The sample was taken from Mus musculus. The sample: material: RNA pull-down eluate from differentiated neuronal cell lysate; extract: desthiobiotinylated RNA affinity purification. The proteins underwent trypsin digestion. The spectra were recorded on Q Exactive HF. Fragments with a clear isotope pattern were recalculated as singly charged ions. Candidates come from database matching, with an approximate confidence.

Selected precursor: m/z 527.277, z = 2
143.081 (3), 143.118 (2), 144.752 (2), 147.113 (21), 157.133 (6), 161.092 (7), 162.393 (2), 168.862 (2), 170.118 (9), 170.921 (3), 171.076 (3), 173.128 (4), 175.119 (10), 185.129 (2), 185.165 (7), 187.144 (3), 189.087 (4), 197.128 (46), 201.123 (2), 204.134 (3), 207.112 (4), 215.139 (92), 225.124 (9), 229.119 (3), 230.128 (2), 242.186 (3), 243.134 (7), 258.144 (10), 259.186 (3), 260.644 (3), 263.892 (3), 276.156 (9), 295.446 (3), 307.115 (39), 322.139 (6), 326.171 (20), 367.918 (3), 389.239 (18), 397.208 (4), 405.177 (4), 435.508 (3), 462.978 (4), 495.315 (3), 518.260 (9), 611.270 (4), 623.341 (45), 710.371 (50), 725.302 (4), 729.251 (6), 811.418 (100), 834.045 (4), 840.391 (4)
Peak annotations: 147.11 -> y1 +K; 276.16 -> y2 +E; 389.24 -> y3 +L; 623.34 -> y5 +SF; 710.37 -> y6 +S; 811.42 -> y7 +T; 243.13 -> b2 +EI; 258.14 -> y2-H2O; 397.21 -> y7-H2O²⁺; 225.12 -> b2-H2O; 326.17 -> b3-H2O; 215.14 -> a2; 161.09 -> int TS-CO; 171.08 -> int TS-H2O; 189.09 -> int TS; 322.14 -> int SSF
Potential peptides:
#1 EITSSFLEK: confident, 99%
Calculated mass: 1052.5390 Da | Explained intensity: 65% | Bond coverage: 6 of 8 | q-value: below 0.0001 | Observed mass: 1052.539 Da